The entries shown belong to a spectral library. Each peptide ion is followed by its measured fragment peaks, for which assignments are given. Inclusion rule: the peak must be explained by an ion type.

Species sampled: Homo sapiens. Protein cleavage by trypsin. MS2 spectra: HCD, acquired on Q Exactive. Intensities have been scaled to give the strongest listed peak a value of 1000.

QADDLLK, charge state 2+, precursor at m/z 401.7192
-----
101.071 (147) a1
129.102 (551) y1-18
130.086 (742) y1-17
147.113 (1000) y1
172.107 (82) a2
182.092 (87) b2-18
183.077 (245) b2-17
199.180 (446) LL-28 internal
201.123 (73) DL-28 internal
227.175 (339) LL internal
229.118 (91) DL internal
231.061 (111) DD internal
242.186 (47) y2-18
260.196 (577) y2
297.120 (78) b3-18
298.103 (123) b3-17
302.098 (101) ADD internal
344.144 (166) DDL internal
373.281 (228) y3
392.713 (422) precursor-18(2+)
412.146 (725) b4-18
413.128 (398) b4-17
457.228 (31) DDLL internal
488.307 (249) y4
525.229 (655) b5-18
585.324 (76) y5-18
603.334 (478) y5
638.314 (114) b6-18
674.370 (140) y6
-----
Reliability: almost certain

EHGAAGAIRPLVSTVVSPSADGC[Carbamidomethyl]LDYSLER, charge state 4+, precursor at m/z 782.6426
-----
133.043 (133) C(cam) immonium
136.075 (287) Y immonium
157.097 (152) SP-28 internal
167.081 (132) SP-18 internal
175.119 (241) y1
185.092 (231) SP internal
249.098 (255) b2-18
267.108 (539) b2
279.097 (93) DY internal
304.161 (138) y2
324.130 (129) b3
371.155 (427) PSAD internal
377.157 (98) b4-18
395.167 (147) b4
417.245 (171) y3
448.193 (106) b5-18
466.204 (177) b5
504.277 (471) y4
537.296 (102) b11(2+)
577.824 (138) b12-18(2+)
586.829 (144) b12(2+)
621.340 (166) b13-18(2+)
630.346 (167) b13(2+)
667.339 (860) y5
671.863 (1000) b14-18(2+)
680.868 (691) b14(2+)
721.397 (742) b15-18(2+)
730.402 (680) b15(2+)
732.822 (134) y13-18(2+)
741.828 (549) y13(2+)
770.932 (110) b16-18(2+)
779.936 (510) b16(2+)
785.344 (141) y14(2+)
814.447 (355) b17-18(2+)
823.452 (390) b17(2+)
895.449 (841) y7
1055.480 (332) y8
1112.501 (769) y9
1227.528 (669) y10
1298.564 (307) y11
1385.598 (313) y12
1482.649 (442) y13
1558.873 (106) b16
1569.679 (132) y14
-----
Reliability: almost certain

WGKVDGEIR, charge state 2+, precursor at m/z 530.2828
-----
158.092 (17) y1-17
159.091 (593) W immonium
175.119 (164) y1
186.123 (163) GK internal
244.107 (55) b2
271.176 (38) y2-17
285.192 (27) GKV internal
288.202 (393) y2
302.098 (27) DGE internal
355.176 (180) b3-17
372.202 (51) b3
400.218 (67) y3-17
408.731 (185) y7(2+)
437.242 (163) y8(2+)
443.275 (18) a4
453.259 (31) b4-18
454.242 (15) b4-17
457.243 (15) y4-17
471.270 (99) b4
474.266 (457) y4
521.769 (82) precursor-17(2+)
572.269 (18) y5-17
586.294 (29) b5
589.292 (684) y5
671.331 (17) y6-17
688.360 (1000) y6
772.359 (27) b7
816.454 (162) y7
855.467 (17) y8-18
856.448 (27) y8-17
873.476 (568) y8
-----
Reliability: almost certain